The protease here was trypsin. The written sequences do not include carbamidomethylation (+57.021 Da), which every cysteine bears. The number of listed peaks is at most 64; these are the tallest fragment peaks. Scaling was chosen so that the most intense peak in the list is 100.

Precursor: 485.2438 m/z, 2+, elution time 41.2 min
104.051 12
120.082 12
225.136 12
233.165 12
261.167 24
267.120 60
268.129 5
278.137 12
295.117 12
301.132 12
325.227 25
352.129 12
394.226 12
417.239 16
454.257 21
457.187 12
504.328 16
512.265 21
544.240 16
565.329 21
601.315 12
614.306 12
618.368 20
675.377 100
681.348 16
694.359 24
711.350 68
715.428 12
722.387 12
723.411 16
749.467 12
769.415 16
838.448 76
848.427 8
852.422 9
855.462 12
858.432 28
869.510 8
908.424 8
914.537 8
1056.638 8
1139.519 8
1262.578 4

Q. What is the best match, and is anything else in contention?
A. {"MYGNPFLK": "good"}

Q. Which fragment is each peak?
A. {"Imm-M": 104.051, "Imm-F": 120.082, "a2": 267.120, "b2": 295.117, "b3": 352.129, "y4": 504.328, "y5": 618.368, "y6": 675.377, "y7": 838.448}

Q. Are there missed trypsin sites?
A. No.